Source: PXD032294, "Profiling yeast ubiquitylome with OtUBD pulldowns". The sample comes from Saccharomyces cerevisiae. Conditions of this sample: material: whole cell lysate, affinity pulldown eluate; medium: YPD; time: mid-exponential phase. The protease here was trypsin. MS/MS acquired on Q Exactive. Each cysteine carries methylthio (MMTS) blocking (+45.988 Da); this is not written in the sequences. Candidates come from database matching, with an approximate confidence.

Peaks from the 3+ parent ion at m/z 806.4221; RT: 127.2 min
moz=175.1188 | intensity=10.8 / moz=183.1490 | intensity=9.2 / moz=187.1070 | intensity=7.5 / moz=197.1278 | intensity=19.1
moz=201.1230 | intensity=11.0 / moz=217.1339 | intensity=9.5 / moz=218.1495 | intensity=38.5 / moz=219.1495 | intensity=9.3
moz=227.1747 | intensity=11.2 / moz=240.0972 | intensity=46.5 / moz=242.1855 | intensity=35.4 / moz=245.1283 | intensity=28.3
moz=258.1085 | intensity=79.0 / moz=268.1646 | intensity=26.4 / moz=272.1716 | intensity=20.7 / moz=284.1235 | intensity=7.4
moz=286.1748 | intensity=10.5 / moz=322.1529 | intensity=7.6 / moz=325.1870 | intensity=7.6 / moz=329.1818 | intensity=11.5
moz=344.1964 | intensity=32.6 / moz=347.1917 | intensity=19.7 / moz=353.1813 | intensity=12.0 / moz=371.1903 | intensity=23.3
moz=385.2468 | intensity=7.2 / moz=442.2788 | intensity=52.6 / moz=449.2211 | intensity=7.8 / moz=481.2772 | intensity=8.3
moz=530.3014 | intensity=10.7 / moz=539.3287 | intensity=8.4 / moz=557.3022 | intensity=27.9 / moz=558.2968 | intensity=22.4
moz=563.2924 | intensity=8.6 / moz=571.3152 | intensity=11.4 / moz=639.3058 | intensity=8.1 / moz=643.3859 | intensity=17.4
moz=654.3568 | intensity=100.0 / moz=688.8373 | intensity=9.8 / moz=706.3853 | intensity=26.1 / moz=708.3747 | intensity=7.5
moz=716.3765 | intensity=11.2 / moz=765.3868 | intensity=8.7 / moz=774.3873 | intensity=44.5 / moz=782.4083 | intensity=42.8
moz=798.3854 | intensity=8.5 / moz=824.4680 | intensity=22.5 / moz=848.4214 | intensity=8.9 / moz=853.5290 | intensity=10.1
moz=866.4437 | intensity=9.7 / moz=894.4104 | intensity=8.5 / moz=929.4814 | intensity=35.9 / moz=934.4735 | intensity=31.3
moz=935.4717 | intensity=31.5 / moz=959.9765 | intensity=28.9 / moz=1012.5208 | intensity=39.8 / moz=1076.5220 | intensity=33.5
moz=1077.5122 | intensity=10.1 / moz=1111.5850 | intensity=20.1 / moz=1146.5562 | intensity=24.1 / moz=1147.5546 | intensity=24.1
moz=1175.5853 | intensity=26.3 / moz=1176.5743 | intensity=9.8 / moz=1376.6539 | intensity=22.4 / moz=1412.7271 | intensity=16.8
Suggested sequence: EQLKPFVVDSVVFM[Oxidation]HNAIEAK - 0.90
Modifications: oxidation on M14; Molecular formula: C110H173N27O32S; Calculated monoisotopic mass: 2416.2461 Da; Precursor error: -0.7 ppm; Backbone bonds with an ion: 8 of 20; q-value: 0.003; Protein: Adenylosuccinate synthetase (ADE12, P80210); Location: 201-221; Protein's organism: Saccharomyces cerevisiae; Neutral mass: 2416.244 Da
Assigned peaks: y2 (218.1495) | y3 (347.1917) | y7 (782.4083) | y9 (1076.5220) | y10 (1175.5853) | y17^2 (959.9765) | b2 (258.1085) | b3 (371.1903) | y2-NH3 (201.1230) | y3-H2O (329.1818) | y7-NH3 (765.3868) | y9-CH4SO (1012.5208) | y10-CH4SO (1111.5850) | b2-H2O (240.0972) | b3-H2O (353.1813) | b4-H2O (481.2772) | b7-H2O (824.4680) | b10-H2O^2 (563.2924) | b16-NH3^2 (935.4717) | internal SVV-H2O (268.1646) | internal SVV (286.1748) | internal PFV (344.1964)